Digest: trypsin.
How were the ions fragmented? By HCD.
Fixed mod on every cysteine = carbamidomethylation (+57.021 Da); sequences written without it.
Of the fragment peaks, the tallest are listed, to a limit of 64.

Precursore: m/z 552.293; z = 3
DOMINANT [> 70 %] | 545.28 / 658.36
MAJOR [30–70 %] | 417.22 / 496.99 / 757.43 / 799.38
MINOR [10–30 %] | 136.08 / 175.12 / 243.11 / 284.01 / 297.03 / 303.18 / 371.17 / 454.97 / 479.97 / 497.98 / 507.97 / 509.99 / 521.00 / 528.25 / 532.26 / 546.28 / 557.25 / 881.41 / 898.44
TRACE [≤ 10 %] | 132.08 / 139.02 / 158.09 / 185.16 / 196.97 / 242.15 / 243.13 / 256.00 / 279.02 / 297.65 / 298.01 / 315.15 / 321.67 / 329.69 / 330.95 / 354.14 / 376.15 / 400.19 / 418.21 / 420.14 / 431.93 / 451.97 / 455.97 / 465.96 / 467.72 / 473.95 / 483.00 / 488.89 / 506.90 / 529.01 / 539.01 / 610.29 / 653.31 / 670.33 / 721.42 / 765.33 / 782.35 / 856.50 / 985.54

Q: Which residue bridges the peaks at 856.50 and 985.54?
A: The spacing of 129.04 matches glutamate (E), whose residue mass is 129.04.

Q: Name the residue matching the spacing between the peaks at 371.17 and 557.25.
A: Peak-to-peak difference 186.08; matches tryptophan (W), residue mass 186.08.

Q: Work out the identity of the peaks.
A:
y1: 175.12
y3: 303.18
y4: 417.22
y5: 545.28
y6: 658.36
y6(2+): 329.69
y7: 757.43
y8: 856.50
y9: 985.54
b2: 243.11
b3: 371.17
b4: 557.25
b5: 670.33
b6: 799.38
b7: 898.44
y1-17: 158.09
y4-17: 400.19
y5-17: 528.25
b3-17: 354.14
b5-17: 653.31
b6-17: 782.35
b7-17: 881.41
LQ internal: 242.15

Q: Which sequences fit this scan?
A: NQQWIEVVLQNGAR [0.99]

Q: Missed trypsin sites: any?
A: No missed sites.

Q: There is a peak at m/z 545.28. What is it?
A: Ion y5 is the peak at m/z 545.28: the last 5 residues (QNGAR), charge 1+.

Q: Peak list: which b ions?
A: b2, b3, b4, b5, b6 and b7.

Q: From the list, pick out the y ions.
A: y1, y3, y4, y5, y6, y7, y8 and y9.